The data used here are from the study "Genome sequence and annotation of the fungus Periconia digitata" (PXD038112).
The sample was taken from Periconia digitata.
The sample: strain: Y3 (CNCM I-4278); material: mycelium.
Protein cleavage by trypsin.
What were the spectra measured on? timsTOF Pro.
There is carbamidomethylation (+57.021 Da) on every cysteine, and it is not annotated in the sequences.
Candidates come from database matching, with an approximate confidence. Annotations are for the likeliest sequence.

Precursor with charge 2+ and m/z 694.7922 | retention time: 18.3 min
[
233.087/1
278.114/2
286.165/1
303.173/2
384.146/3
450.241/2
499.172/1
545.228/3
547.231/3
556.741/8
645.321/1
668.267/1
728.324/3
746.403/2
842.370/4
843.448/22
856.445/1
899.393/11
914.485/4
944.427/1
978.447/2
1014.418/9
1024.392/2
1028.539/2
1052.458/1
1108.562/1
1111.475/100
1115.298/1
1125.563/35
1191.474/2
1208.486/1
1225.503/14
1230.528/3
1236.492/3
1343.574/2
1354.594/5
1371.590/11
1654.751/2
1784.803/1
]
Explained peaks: 303.173 is y_2 | 450.241 is y_3 | 728.324 is y_5 | 842.370 is y_6 | 899.393 is y_7 | 1014.418 is y_8 | 1111.475 is y_9 | 1225.503 is y_10 | 278.114 is b_2 | 547.231 is y_9-H2O++ | 1208.486 is y_10-NH3 | 384.146 is internal-NPDG | 499.172 is internal-PDGND
Assignment: YNPDGNDYFQR
Estimated confidence: near certain
Modified residues: none
Theoretical neutral mass: 1387.5793 Da
Error: -6.8 ppm
Share of listed intensity explained: 57%
Backbone bonds with an ion: 8 of 10
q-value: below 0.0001
From protein: Carboxypeptidase M14B (PDIGIT_LOCUS14607, A0A9W4USS7)
Taxon: Periconia digitata
Measured neutral mass: 1387.570 Da